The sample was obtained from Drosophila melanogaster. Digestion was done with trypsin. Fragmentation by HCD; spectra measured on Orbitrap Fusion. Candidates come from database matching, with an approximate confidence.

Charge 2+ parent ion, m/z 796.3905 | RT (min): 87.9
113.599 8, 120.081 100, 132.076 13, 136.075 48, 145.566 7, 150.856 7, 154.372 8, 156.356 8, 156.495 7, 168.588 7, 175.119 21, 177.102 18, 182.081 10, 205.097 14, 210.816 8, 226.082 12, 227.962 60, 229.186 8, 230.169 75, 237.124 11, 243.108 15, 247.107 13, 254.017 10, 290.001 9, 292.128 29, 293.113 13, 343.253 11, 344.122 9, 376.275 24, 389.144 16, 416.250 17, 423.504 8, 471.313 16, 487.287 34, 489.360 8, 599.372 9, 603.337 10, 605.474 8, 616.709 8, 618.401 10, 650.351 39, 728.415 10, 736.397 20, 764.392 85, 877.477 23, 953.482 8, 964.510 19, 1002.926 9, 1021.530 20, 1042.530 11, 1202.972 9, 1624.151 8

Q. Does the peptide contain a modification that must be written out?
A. Yes. To report: a TMT 6/10/11-plex tag on the N-terminus.

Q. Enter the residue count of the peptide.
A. 11 residues long.

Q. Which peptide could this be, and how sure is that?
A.
1. [TMT6plex]-WAYNLSGFNQY (prob. 99%)

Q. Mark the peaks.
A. y1 182.081 | b1 416.250 | b2 487.287 | b3 650.351 | b4 764.392 | b5 877.477 | b6 964.510 | b7 1021.530 | y2-H2O 292.128 | y2-NH3 293.113 | a4 736.397 | int. GF-CO 177.102 | int. GF 205.097 | int. NQ 243.108 | F immonium 120.081 | Y immonium 136.075 | cleaved tag 230.169

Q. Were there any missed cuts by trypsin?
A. Missed cleavages: none.

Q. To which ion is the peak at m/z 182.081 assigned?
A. mz=182.081; ion=y1; description=the last residue (Y), charge 1+